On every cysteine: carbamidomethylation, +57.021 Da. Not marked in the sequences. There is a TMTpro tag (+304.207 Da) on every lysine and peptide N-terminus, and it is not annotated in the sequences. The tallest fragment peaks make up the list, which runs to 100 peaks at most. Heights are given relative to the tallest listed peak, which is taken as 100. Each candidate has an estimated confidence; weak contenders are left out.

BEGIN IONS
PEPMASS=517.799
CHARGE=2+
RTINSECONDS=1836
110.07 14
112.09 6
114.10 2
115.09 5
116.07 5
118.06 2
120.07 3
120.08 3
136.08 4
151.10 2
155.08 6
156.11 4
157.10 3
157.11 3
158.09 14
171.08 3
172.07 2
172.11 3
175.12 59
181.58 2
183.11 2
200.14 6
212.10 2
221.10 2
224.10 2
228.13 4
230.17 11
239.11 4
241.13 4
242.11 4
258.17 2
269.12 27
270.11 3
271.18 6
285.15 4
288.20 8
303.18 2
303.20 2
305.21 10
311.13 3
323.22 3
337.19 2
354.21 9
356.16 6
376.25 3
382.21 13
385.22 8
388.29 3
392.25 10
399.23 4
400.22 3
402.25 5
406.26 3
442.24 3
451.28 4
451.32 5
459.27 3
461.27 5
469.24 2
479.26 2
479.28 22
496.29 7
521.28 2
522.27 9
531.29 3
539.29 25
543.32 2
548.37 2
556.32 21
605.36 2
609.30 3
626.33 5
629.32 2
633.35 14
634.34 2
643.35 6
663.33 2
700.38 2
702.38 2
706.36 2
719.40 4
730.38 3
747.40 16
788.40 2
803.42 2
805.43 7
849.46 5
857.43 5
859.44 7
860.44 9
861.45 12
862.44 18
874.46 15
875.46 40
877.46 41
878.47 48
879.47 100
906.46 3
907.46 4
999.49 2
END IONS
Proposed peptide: SSPGNLR
Conf.: probable
Other possibilities: SSPGNIR, outside chance
I/L variants: identical fragment masses.
PTMs: only the fixed ones | Molecular formula: C37[13C]7H76N12[15N]2O14 | Calculated mass: 1033.5841 Da | Matched intensity: 38% | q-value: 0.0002 | Order taken from the database: none
Fragment matches, taking the likeliest candidate:
112.09  Imm-R-NH3
157.11  y1-H2O
158.09  y1-NH3
175.12  y1
224.10  SPG-H2O internal
242.11  SPG internal
269.12  PGN internal
271.18  y2-NH3
288.20  y2
305.21  tag ion
356.16  SPGN internal
382.21  PGNL internal
385.22  y3-NH3
392.25  b1
402.25  y3
442.24  y4-NH3
451.28  a2
459.27  y4
461.27  b2-H2O
479.28  b2
539.29  y5-NH3
556.32  y5
605.36  a4
626.33  y6-NH3
633.35  b4
643.35  y6
719.40  a5
747.40  b5

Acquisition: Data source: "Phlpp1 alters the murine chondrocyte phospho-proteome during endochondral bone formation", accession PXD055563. The sample was sourced from Mus musculus. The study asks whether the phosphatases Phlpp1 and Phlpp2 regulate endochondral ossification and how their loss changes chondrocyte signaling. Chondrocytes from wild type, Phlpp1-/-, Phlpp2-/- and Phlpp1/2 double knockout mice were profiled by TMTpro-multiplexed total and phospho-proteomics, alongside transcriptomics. Conditions of this sample: material: chondrocytes; extract: total protein (unenriched); fraction: 09. Protein cleavage by trypsin. Analysis was carried out on Orbitrap Fusion Lumos.